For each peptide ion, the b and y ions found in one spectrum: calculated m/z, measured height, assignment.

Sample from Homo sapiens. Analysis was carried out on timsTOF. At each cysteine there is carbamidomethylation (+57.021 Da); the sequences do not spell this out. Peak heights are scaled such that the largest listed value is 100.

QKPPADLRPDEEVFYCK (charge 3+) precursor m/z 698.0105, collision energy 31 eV
307.143 36 (y(2))
451.266 32 (b(4))
470.207 36 (y(3))
617.275 62 (y(4))
728.350 100 (y(11)++)
869.909 35 (y(14)++)
918.435 79 (y(15)++)
1118.595 24 (b(10))
1186.509 60 (y(9))

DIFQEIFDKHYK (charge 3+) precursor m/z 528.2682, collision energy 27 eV
310.176 47 (y(2))
447.235 62 (y(3))
540.280 25 (y(8)++)
575.330 37 (y(4))
604.309 25 (y(9)++)
633.288 33 (b(5))
677.843 100 (y(10)++)
690.357 25 (y(5))
837.425 23 (y(6))
950.509 12 (y(7))
1079.552 21 (y(8))

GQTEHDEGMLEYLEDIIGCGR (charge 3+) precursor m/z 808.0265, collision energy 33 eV
232.140 15 (y(2))
392.171 15 (y(3))
449.193 100 (y(4))
493.188 20 (b(9)++)
516.761 22 (y(9)++)
549.730 28 (b(10)++)
562.277 65 (y(5))
598.292 43 (y(10)++)
614.251 78 (b(11)++)
662.814 22 (y(11)++)
668.263 17 (b(6))
675.361 61 (y(6))
695.783 27 (b(12)++)
752.325 65 (b(13)++)
790.388 28 (y(7))
797.306 13 (b(7))
816.846 23 (b(14)++)
854.328 10 (b(8))
874.359 12 (b(15)++)
919.430 47 (y(8))
930.901 23 (b(16)++)
985.368 23 (b(9))
987.443 31 (b(17)++)
1015.954 20 (b(18)++)
1032.514 9 (y(9))
1068.472 20 (y(18)++)
1095.970 13 (b(19)++)
1098.452 12 (b(10))
1195.578 13 (y(10))
1227.495 34 (b(11))
1324.620 13 (y(11))
1390.558 11 (b(12))

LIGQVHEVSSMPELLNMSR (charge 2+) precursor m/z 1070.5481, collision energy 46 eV
511.324 56 (b(5))
620.318 29 (y(5))
648.383 79 (b(6))
777.425 41 (b(7))
876.494 44 (b(8))
959.498 43 (y(8))
1090.538 31 (y(9))
1264.602 100 (y(11))
1278.651 26 (b(12))

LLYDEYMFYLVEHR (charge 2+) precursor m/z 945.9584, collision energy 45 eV
227.175 86 (b(2))
312.178 100 (y(2))
390.239 48 (b(3))
441.220 37 (y(3))
505.266 75 (b(4))
540.289 41 (y(4))
634.308 63 (b(5))
653.373 57 (y(5))
797.372 54 (b(6))
816.436 71 (y(6))
928.412 36 (b(7))
963.505 37 (y(7))
1075.480 25 (b(8))
1094.545 76 (y(8))
1257.609 56 (y(9))
1386.651 26 (y(10))
1501.678 40 (y(11))

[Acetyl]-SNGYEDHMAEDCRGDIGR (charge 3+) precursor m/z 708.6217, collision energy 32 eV
244.093 23 (b(2))
301.114 63 (b(3))
345.224 34 (y(3))
417.206 100 (y(7)++)
464.178 31 (b(4))
474.719 66 (y(8)++)
517.273 37 (y(5))
539.241 47 (y(9)++)
574.759 62 (y(10)++)
593.220 29 (b(5))
640.280 76 (y(11)++)
646.230 24 (b(11)++)
708.809 11 (y(12)++)
766.322 96 (y(13)++)
804.296 21 (b(13)++)
830.844 83 (y(14)++)
833.405 28 (y(7))
845.306 26 (b(7))
890.320 38 (b(15)++)
912.375 31 (y(15)++)
940.886 64 (y(16)++)
976.346 17 (b(8))
1047.384 33 (b(9))
1291.453 23 (b(11))

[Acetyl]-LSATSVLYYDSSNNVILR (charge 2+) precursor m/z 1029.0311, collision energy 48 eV
415.219 74 (b(4))
500.355 67 (y(4))
502.251 39 (b(5))
601.319 66 (b(6))
714.403 100 (b(7))
728.441 47 (y(6))
877.467 84 (b(8))
902.505 78 (y(8))
1017.532 47 (y(9))
1180.596 53 (y(10))
1343.659 44 (y(11))
1456.743 49 (y(12))

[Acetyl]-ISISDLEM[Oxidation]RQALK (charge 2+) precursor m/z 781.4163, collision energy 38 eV
243.134 100 (b(2))
356.218 24 (b(3))
443.250 23 (b(4))
558.277 27 (b(5))
1004.556 28 (y(8))
1119.583 44 (y(9))
1206.615 22 (y(10))
1231.599 22 (b(10))

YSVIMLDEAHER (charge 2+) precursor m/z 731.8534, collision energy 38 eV
251.103 92 (b(2))
350.171 39 (b(3))
441.220 72 (y(3))
463.255 59 (b(4))
512.258 40 (y(4))
594.296 22 (b(5))
641.300 41 (y(5))
707.380 26 (b(6))
756.327 100 (y(6))
869.411 74 (y(7))
1000.452 42 (y(8))
1113.536 31 (y(9))
1159.545 52 (b(10))
1212.604 30 (y(10))
1299.636 44 (y(11))